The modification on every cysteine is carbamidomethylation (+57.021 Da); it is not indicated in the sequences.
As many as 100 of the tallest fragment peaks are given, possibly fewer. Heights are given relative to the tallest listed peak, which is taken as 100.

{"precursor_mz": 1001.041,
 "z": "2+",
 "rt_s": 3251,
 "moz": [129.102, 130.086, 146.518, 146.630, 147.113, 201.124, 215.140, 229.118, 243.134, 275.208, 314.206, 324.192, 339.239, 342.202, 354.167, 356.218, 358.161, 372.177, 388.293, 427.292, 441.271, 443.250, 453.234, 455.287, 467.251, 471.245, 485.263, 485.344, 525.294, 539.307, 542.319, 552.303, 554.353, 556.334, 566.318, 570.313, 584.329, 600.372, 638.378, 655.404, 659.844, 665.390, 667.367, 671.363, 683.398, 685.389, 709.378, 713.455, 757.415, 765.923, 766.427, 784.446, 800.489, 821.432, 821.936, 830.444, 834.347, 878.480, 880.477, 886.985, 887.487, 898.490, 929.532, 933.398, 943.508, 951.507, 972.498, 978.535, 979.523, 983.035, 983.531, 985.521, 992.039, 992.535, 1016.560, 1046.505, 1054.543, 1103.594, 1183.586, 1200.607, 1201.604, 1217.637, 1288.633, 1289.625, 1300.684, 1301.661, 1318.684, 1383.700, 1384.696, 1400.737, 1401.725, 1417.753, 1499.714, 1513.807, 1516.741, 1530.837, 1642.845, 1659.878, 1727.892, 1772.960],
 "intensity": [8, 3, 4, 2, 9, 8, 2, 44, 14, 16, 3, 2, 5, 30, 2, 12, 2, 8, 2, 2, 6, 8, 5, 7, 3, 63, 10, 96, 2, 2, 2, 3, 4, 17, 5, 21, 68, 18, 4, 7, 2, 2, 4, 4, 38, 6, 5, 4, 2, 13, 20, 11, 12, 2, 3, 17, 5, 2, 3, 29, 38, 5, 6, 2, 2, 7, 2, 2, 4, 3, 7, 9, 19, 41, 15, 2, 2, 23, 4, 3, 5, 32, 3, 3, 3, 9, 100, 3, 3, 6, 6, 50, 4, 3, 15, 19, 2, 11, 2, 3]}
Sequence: VEIELVTNSSESLDPIKK - 99%
Mods: none
Molecular formula: C87H149N21O32
Share of listed intensity explained: 91%
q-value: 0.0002
Protein: Pre-mRNA-splicing factor ATP-dependent RNA helicase-like protein cdc28 (cdc28, Q10752)
Species: Schizosaccharomyces pombe
Observed mass: 2000.067 Da
Peak assignments: 129.102 is y1-H2O, 130.086 is y1-NH3, 147.113 is y1, 201.124 is a2, 215.140 is int EI-CO, 229.118 is b2, 243.134 is int EI, 275.208 is y2, 314.206 is a3, 324.192 is b3-H2O, 339.239 is int PIK, 342.202 is b3, 354.167 is int EIE-H2O, 356.218 is int IEL, 372.177 is int EIE, 388.293 is y3, 443.250 is a4, 453.234 is b4-H2O, 455.287 is int IELV, 471.245 is b4, 485.263 is int EIEL, 485.344 is y4, 552.303 is y10++, 556.334 is a5, 566.318 is b5-H2O, 584.329 is b5, 600.372 is y5, 655.404 is a6, 659.844 is y12++, 665.390 is b6-H2O, 683.398 is b6, 709.378 is y13++, 713.455 is y6, 757.415 is y14-NH3++, 765.923 is y14++, 766.427 is b7-H2O, 784.446 is b7, 800.489 is y7, 821.432 is y15-H2O++, 821.936 is y15-NH3++, 830.444 is y15++, 878.480 is y16-NH3++, 880.477 is b8-H2O, 886.985 is y16++, 887.487 is y16++ M+1, 898.490 is b8, 929.532 is y8, 951.507 is y17++, 985.521 is b9, 992.039 is p-H2O++, 992.535 is p-NH3++, 1016.560 is y9, 1054.543 is b10-H2O, 1103.594 is y10, 1183.586 is b11-H2O, 1200.607 is y11-NH3, 1201.604 is b11, 1217.637 is y11, 1288.633 is b12, 1289.625 is b12 M+1, 1300.684 is y12-H2O, 1301.661 is y12-NH3, 1318.684 is y12, 1383.700 is b13-H2O, 1384.696 is b13-NH3, 1400.737 is y13-NH3, 1417.753 is y13, 1499.714 is b14-NH3, 1513.807 is y14-NH3, 1516.741 is b14, 1530.837 is y14, 1642.845 is y15-NH3, 1659.878 is y15, 1772.960 is y16

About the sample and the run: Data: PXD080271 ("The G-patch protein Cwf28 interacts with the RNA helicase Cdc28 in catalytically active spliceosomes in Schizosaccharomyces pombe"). Species sampled: Schizosaccharomyces pombe. The proteins underwent trypsin digestion. Data were collected with HCD fragmentation on LTQ Orbitrap Elite.